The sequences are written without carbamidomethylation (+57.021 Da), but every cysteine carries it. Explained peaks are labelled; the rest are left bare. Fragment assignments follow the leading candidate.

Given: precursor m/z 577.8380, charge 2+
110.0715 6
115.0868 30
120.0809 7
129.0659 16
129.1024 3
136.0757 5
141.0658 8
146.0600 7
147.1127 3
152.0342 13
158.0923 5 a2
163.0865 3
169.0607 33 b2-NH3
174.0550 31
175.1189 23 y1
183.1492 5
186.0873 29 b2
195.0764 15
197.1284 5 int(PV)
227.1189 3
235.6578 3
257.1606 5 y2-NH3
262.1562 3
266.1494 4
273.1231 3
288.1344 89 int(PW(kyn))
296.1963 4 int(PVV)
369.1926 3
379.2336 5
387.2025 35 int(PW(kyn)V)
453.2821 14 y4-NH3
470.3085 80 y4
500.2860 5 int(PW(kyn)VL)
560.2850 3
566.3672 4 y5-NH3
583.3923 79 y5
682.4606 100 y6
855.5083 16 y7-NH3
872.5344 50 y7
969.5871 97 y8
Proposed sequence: GQPW(kyn)VLPVVR (good)
Calculated monoisotopic mass: 1153.6608 Da; Precursor mass error: +0.6 ppm; Intensity explained: 79%; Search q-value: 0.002

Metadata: Species in the dataset: Spodoptera frugiperda and Trichoplusia ni. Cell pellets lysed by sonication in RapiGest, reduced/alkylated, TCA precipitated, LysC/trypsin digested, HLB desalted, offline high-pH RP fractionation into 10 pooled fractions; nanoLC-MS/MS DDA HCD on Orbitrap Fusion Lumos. Recorded for this sample: strain: Sf21; material: cells; extract: tryptic peptides, high pH reversed-phase prefractionated; method: MaxQuant Andromeda peak list, HCD FTMS. Proteolytic enzyme: trypsin. Charge deconvolution was applied to those fragments whose charge was readable.